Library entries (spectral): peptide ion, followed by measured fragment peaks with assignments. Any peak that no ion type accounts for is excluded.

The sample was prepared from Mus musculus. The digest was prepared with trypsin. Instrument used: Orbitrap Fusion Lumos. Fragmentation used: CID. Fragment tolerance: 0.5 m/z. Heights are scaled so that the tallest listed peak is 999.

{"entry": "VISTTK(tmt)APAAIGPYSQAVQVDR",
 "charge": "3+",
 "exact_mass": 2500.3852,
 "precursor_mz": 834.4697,
 "ms2": {"465.81": [73, "b7^2"], "517.28": [90, "y4"], "549.76": [58, "b9^2"], "581.93": [75, "y10^2"], "585.46": [133, "b10^2"], "616.30": [56, "y5"], "632.91": [76, "b11-18^2"], "641.98": [374, "b11^2"], "661.40": [143, "b12-18^2 or y17-18^3"], "670.38": [219, "b12^2 or y6-17"], "687.49": [106, "y6"], "786.41": [332, "y15^2"], "800.70": [91, "b14^2"], "815.33": [62, "y7"], "822.09": [123, "y16^2"], "859.56": [201, "b6"], "902.44": [108, "y8"], "908.09": [50, "b16^2"], "912.51": [63, "b7-18"], "930.53": [224, "b7"], "993.21": [71, "b18^2"], "1057.06": [52, "b19^2"], "1162.59": [556, "y10"], "1164.52": [77, "b21^2"], "1219.78": [999, "y11"], "1282.81": [50, "b11"], "1332.92": [216, "y12"], "1403.78": [64, "y13"], "1571.92": [126, "y15"]}}
How sure: 0.99

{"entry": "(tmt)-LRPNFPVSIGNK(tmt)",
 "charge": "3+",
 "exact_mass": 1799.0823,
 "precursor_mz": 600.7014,
 "ms2": {"376.30": [190, "y1"], "477.72": [340, "b6^2"], "490.28": [242, "y2"], "527.39": [652, "b7^2"], "547.31": [999, "y3"], "561.93": [254, "b8-18^2"], "570.90": [683, "b8^2"], "594.90": [428, "p-18^3"], "618.51": [135, "b9-18^2"], "627.47": [279, "b9^2"], "655.84": [248, "b10^2"], "660.38": [259, "y4"], "712.77": [213, "b11^2"], "747.31": [494, "y5"], "840.42": [188, "b5-17"], "943.48": [203, "y7"], "1053.68": [126, "b7"]}}
How sure: 0.99